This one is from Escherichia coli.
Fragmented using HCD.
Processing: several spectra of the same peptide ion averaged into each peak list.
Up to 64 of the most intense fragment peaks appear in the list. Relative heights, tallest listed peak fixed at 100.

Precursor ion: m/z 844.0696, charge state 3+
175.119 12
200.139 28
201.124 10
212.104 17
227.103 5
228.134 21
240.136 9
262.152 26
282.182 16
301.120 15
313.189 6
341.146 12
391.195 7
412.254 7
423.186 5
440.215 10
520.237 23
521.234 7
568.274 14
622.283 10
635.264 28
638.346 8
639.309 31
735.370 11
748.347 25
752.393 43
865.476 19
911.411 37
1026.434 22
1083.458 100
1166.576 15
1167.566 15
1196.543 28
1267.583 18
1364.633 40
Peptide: NPEVQALLN[+0.9840]DAPALGDYLDEESR [99%]
Modifications: deamidation on N9 | Explained intensity: 96% | Protein match: Histidine--tRNA ligase (hisS, P60906)
Annotation: 175.119 -> y_1, 200.139 -> internal-VQ-CO, 212.104 -> b_2, 227.103 -> internal-PE, 228.134 -> internal-VQ, 240.136 -> internal-APA, 262.152 -> y_2, 282.182 -> internal-PAL, 313.189 -> internal-QAL, 341.146 -> b_3, 391.195 -> y_3, 412.254 -> internal-VQAL, 423.186 -> b_4-NH3, 440.215 -> b_4, 520.237 -> y_4, 521.234 -> y_4 13C, 568.274 -> b_5, 622.283 -> b_6-NH3, 635.264 -> y_5, 638.346 -> internal-PEVQAL, 639.309 -> b_6, 735.370 -> b_7-NH3, 748.347 -> y_6, 752.393 -> b_7, 865.476 -> b_8, 911.411 -> y_7, 1026.434 -> y_8, 1083.458 -> y_9, 1166.576 -> b_11, 1167.566 -> b_11 13C, 1196.543 -> y_10, 1267.583 -> y_11, 1364.633 -> y_12